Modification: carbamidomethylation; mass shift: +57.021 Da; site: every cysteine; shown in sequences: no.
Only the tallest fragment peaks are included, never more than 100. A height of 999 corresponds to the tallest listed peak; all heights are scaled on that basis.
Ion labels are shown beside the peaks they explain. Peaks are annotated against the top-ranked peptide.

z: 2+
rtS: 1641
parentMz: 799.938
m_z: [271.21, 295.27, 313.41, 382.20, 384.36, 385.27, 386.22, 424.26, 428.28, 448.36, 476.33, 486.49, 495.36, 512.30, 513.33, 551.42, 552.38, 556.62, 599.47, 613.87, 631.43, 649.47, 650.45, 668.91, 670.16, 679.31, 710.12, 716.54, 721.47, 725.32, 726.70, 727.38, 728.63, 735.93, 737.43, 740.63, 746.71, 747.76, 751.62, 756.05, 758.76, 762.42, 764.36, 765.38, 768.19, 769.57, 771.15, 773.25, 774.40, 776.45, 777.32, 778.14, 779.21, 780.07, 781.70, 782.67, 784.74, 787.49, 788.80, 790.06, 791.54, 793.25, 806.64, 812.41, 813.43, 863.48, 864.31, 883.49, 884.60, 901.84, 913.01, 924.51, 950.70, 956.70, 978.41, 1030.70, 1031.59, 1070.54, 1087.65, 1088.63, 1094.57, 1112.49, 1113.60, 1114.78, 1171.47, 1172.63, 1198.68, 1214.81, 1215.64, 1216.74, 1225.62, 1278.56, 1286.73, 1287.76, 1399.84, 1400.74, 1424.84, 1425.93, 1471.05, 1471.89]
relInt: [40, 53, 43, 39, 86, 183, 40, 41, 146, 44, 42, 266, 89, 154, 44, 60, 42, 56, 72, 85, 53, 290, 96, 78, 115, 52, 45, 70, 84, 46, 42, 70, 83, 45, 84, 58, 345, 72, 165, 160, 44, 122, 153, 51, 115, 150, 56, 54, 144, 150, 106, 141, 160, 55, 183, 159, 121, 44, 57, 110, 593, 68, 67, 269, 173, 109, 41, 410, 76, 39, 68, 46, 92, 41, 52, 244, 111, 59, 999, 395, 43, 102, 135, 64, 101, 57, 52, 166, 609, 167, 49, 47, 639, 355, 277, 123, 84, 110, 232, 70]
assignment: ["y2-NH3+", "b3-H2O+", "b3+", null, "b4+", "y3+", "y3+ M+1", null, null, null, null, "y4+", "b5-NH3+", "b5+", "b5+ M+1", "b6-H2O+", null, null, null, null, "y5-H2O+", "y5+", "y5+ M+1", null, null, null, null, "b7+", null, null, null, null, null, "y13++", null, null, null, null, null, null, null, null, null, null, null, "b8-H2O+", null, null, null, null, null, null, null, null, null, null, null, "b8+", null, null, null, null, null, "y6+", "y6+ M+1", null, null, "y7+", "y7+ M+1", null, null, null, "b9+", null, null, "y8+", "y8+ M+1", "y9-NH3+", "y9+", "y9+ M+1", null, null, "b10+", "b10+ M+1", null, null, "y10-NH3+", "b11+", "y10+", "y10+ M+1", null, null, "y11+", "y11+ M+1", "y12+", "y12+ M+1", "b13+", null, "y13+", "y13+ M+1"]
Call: KAIAQGFAYYTPIR (prob. 99%)
Theoretical neutral mass: 1597.8617 Da
Matched intensity: 57%
Backbone bonds with an ion: 12 of 13

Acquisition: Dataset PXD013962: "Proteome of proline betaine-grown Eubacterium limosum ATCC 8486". Species of origin: Eubacterium limosum. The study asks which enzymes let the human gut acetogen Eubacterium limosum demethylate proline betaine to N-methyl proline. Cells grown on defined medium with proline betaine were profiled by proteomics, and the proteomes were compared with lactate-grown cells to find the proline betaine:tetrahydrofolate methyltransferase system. Sample conditions: strain: ATCC 8486; material: cells; medium: defined medium with 50 mM proline betaine; treatment: growth substrate proline betaine. Digested with trypsin. Data acquired on Orbitrap Fusion. The fragment scans are low resolution (about ±0.5 m/z).